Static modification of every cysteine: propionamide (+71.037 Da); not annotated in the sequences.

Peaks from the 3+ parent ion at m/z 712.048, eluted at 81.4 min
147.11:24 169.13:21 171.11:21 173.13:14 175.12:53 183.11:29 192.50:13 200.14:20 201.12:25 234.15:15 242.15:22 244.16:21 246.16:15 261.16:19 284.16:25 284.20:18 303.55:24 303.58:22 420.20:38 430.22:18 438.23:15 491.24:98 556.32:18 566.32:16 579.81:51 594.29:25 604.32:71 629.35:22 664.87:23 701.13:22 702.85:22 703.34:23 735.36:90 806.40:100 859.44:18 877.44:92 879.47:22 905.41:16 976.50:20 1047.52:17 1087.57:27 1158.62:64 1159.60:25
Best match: VAIYM(+15.99)PVSPLAVAAMLACAR
Conf.: 0.99
Formula: C95H160N24O25S3
Share of listed intensity explained: 59%
Cleavages seen: 13 of 19
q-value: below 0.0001
Order not shown by the fragments: V1-A2, Y4-M5, P6-S8, P9-L10, V12-A13
Ion assignments:
y1 175.12
y2 246.16
y3 420.20
y4 491.24
y5 604.32
y6 735.36
y7 806.40
y9 976.50
b2 171.11
b3 284.20
b5 594.29
b8 877.44
b10 1087.57
b11 1158.62
b8-H2O 859.44
internal AVA 242.15
internal PVS 284.16

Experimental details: Sample organism: Bos taurus. Sample details: strain: German Holstein; material: kidney cortex and medulla; medium: total mixed ration, 15% crude protein. The proteins were cleaved with trypsin. Acquisition instrument: Q Exactive HF.